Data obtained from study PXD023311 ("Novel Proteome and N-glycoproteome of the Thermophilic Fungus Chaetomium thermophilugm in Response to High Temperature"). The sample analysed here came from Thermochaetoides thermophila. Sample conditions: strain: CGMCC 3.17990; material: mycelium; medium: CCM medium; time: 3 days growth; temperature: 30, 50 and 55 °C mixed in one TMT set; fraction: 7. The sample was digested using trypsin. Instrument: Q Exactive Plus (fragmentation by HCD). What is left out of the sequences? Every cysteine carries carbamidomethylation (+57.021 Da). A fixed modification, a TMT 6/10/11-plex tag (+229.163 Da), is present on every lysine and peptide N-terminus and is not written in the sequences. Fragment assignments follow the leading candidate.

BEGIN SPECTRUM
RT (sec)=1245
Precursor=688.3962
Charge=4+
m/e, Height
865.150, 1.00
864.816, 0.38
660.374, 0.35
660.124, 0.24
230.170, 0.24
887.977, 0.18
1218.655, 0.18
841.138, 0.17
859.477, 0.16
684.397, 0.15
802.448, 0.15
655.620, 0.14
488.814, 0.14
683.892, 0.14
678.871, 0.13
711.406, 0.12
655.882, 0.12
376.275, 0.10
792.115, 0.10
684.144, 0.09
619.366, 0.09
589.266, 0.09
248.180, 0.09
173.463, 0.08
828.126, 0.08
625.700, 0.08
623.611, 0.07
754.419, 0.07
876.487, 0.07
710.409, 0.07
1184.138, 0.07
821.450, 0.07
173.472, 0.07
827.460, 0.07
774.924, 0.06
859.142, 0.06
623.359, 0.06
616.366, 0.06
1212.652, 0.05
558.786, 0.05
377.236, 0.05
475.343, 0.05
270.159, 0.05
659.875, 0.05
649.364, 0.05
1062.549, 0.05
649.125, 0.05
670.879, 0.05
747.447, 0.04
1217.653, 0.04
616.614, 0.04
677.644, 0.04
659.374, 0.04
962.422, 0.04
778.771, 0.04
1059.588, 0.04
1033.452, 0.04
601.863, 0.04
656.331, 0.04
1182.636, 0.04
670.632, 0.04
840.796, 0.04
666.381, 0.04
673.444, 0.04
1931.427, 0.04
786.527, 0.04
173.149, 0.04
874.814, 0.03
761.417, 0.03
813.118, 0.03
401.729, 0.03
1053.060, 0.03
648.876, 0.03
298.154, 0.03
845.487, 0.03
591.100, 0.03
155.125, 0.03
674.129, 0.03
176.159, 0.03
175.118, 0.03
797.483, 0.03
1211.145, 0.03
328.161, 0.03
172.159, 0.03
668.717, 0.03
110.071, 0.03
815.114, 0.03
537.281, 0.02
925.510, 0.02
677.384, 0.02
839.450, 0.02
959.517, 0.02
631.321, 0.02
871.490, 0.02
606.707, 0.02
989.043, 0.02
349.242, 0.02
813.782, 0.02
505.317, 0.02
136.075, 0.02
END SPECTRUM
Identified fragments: 230.170 = tag ion; 349.242 = a1+; 377.236 = b1+; 488.814 = b4++; 601.863 = b6++; 619.366 = b3+; 625.700 = b10+++; 666.381 = b7++; 668.717 = b11+++; 683.892 = prec-H2O++++; 684.144 = prec-NH3++++; 684.397 = prec-NH3++++ isotope; 710.409 = y8++; 711.406 = y12+++; 747.447 = y4+; 754.419 = y13+++; 774.924 = y9++; 792.115 = y14+++; 839.450 = y10++; 876.487 = y5+; 887.977 = y11++; 1062.549 = y7+
Match: FLEKPEEKGEEKEEL, confident, 99%
Formula: C113[13C]16H208N22[15N]4O38 | Calculated monoisotopic mass: 2749.5561 Da | Share of listed intensity explained: 24% | Bond coverage: 10 of 14 | Organism: Chaetomium thermophilum | Observed mass: 2749.556 Da